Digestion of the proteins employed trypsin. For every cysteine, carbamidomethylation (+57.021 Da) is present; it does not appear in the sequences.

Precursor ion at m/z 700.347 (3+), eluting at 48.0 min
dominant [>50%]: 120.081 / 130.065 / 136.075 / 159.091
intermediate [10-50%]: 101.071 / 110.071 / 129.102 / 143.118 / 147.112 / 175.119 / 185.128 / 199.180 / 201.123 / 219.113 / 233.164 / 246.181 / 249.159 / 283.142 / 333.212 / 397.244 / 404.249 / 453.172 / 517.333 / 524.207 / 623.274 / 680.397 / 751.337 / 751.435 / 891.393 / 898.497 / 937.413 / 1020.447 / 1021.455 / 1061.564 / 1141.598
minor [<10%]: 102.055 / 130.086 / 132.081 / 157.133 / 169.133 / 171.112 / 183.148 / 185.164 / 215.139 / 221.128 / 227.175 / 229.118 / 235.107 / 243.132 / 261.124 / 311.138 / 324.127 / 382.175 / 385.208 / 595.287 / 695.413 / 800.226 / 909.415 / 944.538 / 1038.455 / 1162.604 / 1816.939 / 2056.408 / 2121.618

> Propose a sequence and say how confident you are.
N(deam)AHEAVQWTYFAYLASVK, confident

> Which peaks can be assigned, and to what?
101.071 (imm(Q)), 102.055 (imm(E)), 110.071 (imm(H)), 120.081 (imm(F)), 129.102 (y1-H2O), 130.086 (y1-NH3), 136.075 (imm(Y)), 143.118 (internal-AV-CO), 147.112 (y1), 157.133 (internal-LA-CO), 159.091 (imm(W)), 171.112 (internal-AV), 185.128 (internal-LA), 219.113 (internal-FA), 235.107 (internal-AY), 246.181 (y2), 283.142 (internal-YF-CO), 311.138 (internal-YF), 324.127 (b3), 333.212 (y3), 382.175 (internal-YFA), 404.249 (y4), 453.172 (b4), 517.333 (y5), 524.207 (b5), 623.274 (b6), 680.397 (y6), 751.337 (b7), 751.435 (y7), 898.497 (y8), 909.415 (a8), 937.413 (b8), 1020.447 (b9-H2O), 1021.455 (b9-H2O iso1), 1038.455 (b9), 1061.564 (y9), 1162.604 (y10)

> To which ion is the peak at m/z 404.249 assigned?
You are looking at y4 at m/z 404.249, which corresponds to the last 4 residues (ASVK), charge 1+.

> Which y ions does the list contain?
y1, y2, y3, y4, y5, y6, y7, y8, y9 and y10.

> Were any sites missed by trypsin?
There are none.